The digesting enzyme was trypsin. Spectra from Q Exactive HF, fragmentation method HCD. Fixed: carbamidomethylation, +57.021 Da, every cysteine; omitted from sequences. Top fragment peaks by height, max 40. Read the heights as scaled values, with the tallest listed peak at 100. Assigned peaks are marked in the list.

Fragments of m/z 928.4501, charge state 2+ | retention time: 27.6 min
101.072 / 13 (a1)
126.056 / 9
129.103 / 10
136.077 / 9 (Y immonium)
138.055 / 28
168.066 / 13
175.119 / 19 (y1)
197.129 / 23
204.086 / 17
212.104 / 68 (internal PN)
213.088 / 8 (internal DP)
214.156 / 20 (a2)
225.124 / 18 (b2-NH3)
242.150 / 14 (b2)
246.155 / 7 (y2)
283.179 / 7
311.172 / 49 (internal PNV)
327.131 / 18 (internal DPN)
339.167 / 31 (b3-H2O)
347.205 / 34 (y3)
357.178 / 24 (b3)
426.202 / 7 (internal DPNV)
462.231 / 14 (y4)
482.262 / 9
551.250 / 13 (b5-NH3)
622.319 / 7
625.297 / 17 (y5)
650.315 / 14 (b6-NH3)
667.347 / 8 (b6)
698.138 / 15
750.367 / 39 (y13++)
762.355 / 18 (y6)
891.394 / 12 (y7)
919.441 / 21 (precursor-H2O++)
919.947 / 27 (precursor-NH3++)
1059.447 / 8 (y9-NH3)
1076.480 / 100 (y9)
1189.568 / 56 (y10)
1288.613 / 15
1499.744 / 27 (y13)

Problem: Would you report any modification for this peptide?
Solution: No modifications to list.

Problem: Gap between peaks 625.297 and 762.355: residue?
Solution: Gap: 137.058 | Match: histidine (H) | Residue mass: 137.059

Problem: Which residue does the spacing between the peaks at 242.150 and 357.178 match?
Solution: The gap amounts to 115.028; the matching residue is aspartate (D) at residue mass 115.027.

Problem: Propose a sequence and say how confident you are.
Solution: QLDPNVIGQEHYDTAR
Est. probability: 99%